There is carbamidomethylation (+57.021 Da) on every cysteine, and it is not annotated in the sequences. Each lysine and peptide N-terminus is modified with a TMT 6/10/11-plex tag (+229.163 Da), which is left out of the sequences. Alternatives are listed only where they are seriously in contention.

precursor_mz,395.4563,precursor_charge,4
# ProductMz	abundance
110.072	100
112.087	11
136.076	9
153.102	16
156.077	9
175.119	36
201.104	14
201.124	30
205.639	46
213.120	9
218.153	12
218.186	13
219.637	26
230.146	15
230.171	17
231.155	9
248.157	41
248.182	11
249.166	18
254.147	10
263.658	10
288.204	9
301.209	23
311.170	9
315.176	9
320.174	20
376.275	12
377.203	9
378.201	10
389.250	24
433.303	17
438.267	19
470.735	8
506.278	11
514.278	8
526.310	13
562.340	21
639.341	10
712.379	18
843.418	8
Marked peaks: y1 +R 175.119, y2 +L 288.204, y3 +T 389.250, y4 +H 526.310, y4²⁺ 263.658, y6 +AD 712.379, y7 +M 843.418, y8²⁺ +P 470.735, b1 +A 301.209, b2 +H 438.267, b2²⁺ 219.637, b4 +SN 639.341, b4²⁺ 320.174, b3-H2O²⁺ 254.147, b4-H2O²⁺ 311.170, imm. H 110.072, imm. R-NH3 112.087, tag ion 230.171
Call: AHSNPMADHTLR
How sure: very strong
Elemental formula: C63[13C]4H108N21[15N]O20S
Error: +1.6 ppm
Bond coverage: 9 of 11
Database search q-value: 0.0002
Protein: tRNA (guanine-N(7)-)-methyltransferase (Mettl1, M0R637)
Location: 19-30
Measured neutral mass: 1577.796 Da
Order not shown by the fragments: S3-N4, A7-D8

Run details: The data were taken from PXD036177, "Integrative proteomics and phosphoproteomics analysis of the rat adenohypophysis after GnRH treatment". Sample species: Rattus norvegicus. Sample conditions: material: adenohypophysis; multiplexed conditions: negative control and GnRH (gonadorelin) treated. The protein sample was treated with trypsin for digestion. Instrument: Q Exactive HF; fragmentation: HCD.